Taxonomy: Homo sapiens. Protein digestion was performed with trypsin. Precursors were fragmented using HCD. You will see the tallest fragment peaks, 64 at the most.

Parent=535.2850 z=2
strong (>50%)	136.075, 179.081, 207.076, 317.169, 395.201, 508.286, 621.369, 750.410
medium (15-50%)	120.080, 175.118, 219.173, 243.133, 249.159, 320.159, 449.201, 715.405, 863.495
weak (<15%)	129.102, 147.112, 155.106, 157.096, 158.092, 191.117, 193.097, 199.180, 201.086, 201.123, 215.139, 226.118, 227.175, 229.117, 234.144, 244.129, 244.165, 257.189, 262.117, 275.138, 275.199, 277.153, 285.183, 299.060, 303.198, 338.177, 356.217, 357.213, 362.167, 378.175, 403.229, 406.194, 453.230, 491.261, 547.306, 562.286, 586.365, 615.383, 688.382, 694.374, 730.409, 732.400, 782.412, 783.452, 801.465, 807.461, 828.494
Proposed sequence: [Carbamyl]-YLELLGYR, very strong, 99%
Modified residues: carbamylation on the N-terminus; Precursor mass error: -4.6 ppm; Explained intensity: 62%; Protein: Protein transport protein Sec31A (SEC31A, O94979); Protein's organism: Homo sapiens; Measured neutral mass: 1068.555 Da
Assigned peaks:
ion	m/z
y1	175.12
y3	395.20
y4	508.29
y5	621.37
y6	750.41
y7	863.50
b1	207.08
b2	320.16
b3	449.20
b4	562.29
y1-NH3	158.09
y3-NH3	378.18
y4-NH3	491.26
a1	179.08
internal LL-CO	199.18
internal LE-CO	215.14
internal LL	227.18
internal LE	243.13
internal LEL	356.22
imm Y	136.08